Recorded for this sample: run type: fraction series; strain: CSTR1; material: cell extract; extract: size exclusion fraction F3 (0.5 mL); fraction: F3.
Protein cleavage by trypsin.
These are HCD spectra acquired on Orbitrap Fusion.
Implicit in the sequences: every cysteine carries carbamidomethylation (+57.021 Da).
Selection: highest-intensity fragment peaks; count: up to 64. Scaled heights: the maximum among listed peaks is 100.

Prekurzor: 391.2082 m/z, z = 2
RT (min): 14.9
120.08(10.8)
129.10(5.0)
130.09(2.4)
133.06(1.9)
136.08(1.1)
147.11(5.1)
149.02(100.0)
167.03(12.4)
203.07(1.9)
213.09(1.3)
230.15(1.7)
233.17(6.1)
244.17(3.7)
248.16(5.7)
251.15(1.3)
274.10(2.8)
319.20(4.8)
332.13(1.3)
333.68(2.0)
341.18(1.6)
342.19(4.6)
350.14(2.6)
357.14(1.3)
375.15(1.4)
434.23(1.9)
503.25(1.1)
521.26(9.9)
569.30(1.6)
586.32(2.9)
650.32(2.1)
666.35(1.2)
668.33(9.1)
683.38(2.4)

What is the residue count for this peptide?
7 residues.

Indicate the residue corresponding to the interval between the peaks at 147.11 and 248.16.
A residue mass of 101.05, that of threonine (T), matches the observed gap of 101.05.

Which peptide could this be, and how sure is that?
IFSDATK
Reliability: confident
Close rivals: none in contention

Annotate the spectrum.
* 120.08 = immonium F
* 129.10 = y1-H2O
* 130.09 = y1-NH3
* 147.11 = y1
* 230.15 = y2-H2O
* 233.17 = a2
* 248.16 = y2
* 274.10 = internal SDA
* 319.20 = y3
* 332.13 = internal FSD-H2O
* 350.14 = internal FSD
* 375.15 = internal SDAT
* 434.23 = y4
* 503.25 = y5-H2O
* 521.26 = y5
* 650.32 = y6-H2O
* 668.33 = y6